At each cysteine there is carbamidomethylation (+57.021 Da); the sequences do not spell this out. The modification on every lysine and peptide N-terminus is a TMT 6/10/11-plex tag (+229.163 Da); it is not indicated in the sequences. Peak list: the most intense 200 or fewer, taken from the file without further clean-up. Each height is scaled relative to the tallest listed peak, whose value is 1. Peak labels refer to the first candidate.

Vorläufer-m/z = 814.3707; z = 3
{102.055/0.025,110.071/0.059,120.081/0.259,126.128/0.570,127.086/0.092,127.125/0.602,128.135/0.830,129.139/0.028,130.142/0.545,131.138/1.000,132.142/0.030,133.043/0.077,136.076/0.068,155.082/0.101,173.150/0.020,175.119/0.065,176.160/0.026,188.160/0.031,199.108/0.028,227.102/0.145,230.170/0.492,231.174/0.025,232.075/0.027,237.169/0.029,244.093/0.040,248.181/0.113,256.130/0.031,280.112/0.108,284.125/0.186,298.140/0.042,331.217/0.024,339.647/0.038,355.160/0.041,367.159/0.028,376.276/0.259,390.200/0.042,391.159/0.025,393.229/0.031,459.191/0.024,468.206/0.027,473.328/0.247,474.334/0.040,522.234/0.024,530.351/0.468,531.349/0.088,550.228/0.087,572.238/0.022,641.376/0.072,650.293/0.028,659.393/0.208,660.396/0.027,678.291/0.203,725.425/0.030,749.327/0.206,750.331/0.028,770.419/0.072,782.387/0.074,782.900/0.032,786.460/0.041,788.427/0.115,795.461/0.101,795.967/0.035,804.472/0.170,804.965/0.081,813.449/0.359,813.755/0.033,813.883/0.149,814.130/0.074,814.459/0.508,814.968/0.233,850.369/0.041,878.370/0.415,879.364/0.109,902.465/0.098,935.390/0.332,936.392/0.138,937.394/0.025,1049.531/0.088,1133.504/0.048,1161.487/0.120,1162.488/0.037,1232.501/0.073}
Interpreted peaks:
376.276	y1
473.328	y2
237.169	y2^2
530.351	y3
659.393	y4
788.427	y5
390.200	b1
550.228	b2
678.291	b3
749.327	b4
878.370	b5
935.390	b6
1161.487	b8
641.376	y4-H2O
770.419	y5-H2O
522.234	a2
650.293	a3
850.369	a5
127.086	internal GP-CO
155.082	internal GP
199.108	internal PE-CO
227.102	internal PE
232.075	internal AC
244.093	internal NE
284.125	internal EGP
298.140	internal PEA
355.160	internal AEGP
391.159	internal FNE
102.055	imm. E
120.081	imm. F
133.043	imm. C(cam)
230.170	intact tag
126.128	tag reporter
127.125	tag reporter
128.135	tag reporter
129.139	tag reporter
130.142	tag reporter
131.138	tag reporter
132.142	tag reporter 13C
231.174	intact tag 13C
474.334	y2 13C
660.396	y4 13C
750.331	b4 13C
936.392	b6 13C
937.394	b6 13C2
1162.488	b8 13C
Candidates:
* CCQAEGPEACFNEEGPK 0.99
Share of listed intensity explained: 73%
Backbone bonds with an ion: 12 of 16
Neutral mass: 2440.090 Da
Stretches of unproven order: P7-E8, A9-N12

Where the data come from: Source species: Felis catus. Sample conditions: material: serum. The proteins were cleaved with trypsin. MS used: Q Exactive.